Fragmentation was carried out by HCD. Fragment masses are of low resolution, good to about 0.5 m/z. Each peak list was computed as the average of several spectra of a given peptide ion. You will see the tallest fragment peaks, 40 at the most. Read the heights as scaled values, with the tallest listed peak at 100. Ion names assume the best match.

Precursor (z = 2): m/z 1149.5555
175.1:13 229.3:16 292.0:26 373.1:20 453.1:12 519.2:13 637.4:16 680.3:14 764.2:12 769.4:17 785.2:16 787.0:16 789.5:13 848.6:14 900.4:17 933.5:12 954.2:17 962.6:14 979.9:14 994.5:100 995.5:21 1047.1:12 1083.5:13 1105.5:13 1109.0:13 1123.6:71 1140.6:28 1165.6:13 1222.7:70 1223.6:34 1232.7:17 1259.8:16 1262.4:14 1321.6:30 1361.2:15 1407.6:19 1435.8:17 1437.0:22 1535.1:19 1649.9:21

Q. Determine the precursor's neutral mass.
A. In daltons, 2297.096, from (m/z − 1.00728) × 2.

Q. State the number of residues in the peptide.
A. Residue count: 20.

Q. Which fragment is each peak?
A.
175.1	y1 +R
637.4	y6
994.5	y9 +PLF
1123.6	y10 +E
1222.7	y11 +V
1321.6	y12 +V
1435.8	y13 +N
1649.9	y15 +DV
954.2	y17²⁺ +QE
229.3	b2 +DI
764.2	b6
1140.6	p-H2O²⁺
995.5	y9 iso1
1223.6	y11 iso1

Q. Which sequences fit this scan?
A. DIYQEDVNVVEPLFSNFGGR
Confidence: 99%
Lower-ranked matches: nothing close

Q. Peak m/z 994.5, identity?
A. The signal at m/z 994.5 is annotated y9: the last 9 residues (PLFSNFGGR), charge 1+.

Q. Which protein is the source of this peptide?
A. Regulator of ribonuclease activity A (rraA, P0A8R0), residues 10 to 29.

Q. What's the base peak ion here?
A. The m/z 994.5 peak is y9, meaning the last 9 residues (PLFSNFGGR), charge 1+.